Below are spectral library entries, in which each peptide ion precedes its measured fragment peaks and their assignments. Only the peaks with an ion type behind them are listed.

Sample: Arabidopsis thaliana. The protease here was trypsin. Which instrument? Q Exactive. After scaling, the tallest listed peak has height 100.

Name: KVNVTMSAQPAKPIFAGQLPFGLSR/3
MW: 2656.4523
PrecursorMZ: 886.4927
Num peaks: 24
441.290 2 b4
654.400 2 internal-PAKPIF
676.383 12 y6
701.894 4 y13++
760.408 2 b7
765.943 4 y14++
789.461 3 y7
831.424 3 b8
849.987 3 y16++
905.500 2 y17-NH3++
931.501 3 a9
941.479 4 b9-H2O
959.500 23 b9
974.548 15 y9
1045.586 13 y10
1058.563 7 y20++
1109.099 21 y21++
1127.581 10 b11
1158.614 10 y22++
1192.651 24 y11
1215.656 19 y23++
1305.731 6 y12
1402.788 100 y13
1698.967 15 y16
Assignment confidence: 99%

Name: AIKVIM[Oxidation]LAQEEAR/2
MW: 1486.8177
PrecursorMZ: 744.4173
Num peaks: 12
412.295 43 b4
632.299 19 y5
643.344 48 y11-H2O++
652.350 54 y11++
703.334 62 y6
712.417 16 precursor-CH4SO++
816.415 43 y7
899.455 39 y8-CH4SO
963.453 42 y8
1012.535 100 y9-CH4SO
1076.532 77 y9
1111.608 87 y10-CH4SO
Assignment confidence: 99%